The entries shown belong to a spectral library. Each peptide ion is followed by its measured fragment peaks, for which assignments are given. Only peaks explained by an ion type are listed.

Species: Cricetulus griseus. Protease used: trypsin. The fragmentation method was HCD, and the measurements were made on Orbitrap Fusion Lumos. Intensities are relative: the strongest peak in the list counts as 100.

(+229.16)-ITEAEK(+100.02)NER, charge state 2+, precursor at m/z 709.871
1. 158.092/7 [y1-NH3]
2. 175.119/37 [y1]
3. 230.170/100 [intact tag]
4. 287.135/4 [y2-NH3]
5. 304.162/7 [y2]
6. 315.259/30 [a1]
7. 343.255/30 [b1]
8. 401.178/10 [y3-NH3]
9. 418.204/6 [y3]
10. 429.199/3 [internal AEK(+100.02)]
11. 431.176/3 [internal TEAE]
12. 444.302/12 [b2]
13. 545.349/6 [a3]
14. 555.332/3 [b3-H2O]
15. 573.344/29 [b3]
16. 616.386/5 [a4]
17. 644.381/24 [b4]
18. 646.316/19 [y4]
19. 700.865/5 [p-H2O 2+]
20. 745.428/9 [a5]
21. 773.424/43 [b5]
22. 775.357/4 [y5]
23. 846.394/16 [y6]
24. 973.540/5 [a6]
25. 975.437/12 [y7]
26. 1001.536/11 [b6]
27. 1076.485/40 [y8]
28. 1115.581/6 [b7]
Match probability: 90%

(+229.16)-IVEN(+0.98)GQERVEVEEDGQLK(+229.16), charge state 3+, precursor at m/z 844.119
1. 230.170/100 [intact tag]
2. 315.260/25 [a1]
3. 343.255/31 [b1]
4. 376.277/31 [y1]
5. 414.328/3 [a2]
6. 442.323/18 [b2]
7. 489.361/14 [y2]
8. 543.372/4 [a3]
9. 571.366/19 [b3]
10. 674.441/35 [y4]
11. 686.393/42 [b4]
12. 743.414/5 [b5]
13. 765.921/4 [y11 2+]
14. 766.422/5 [y11 2+ 13C]
15. 789.468/8 [y5]
16. 871.473/7 [b6]
17. 918.511/7 [y6]
18. 922.983/18 [y14 2+]
19. 928.960/5 [b14 2+]
20. 1000.517/5 [b7]
21. 1047.553/5 [y7]
22. 1048.556/6 [y7 13C]
23. 1139.589/3 [b8-NH3]
24. 1146.622/6 [y8]
25. 1147.624/6 [y8 13C]
26. 1275.665/3 [y9]
27. 1276.668/5 [y9 13C]
28. 1374.728/4 [y10]
29. 1375.734/5 [y10 13C]
Match probability: 99%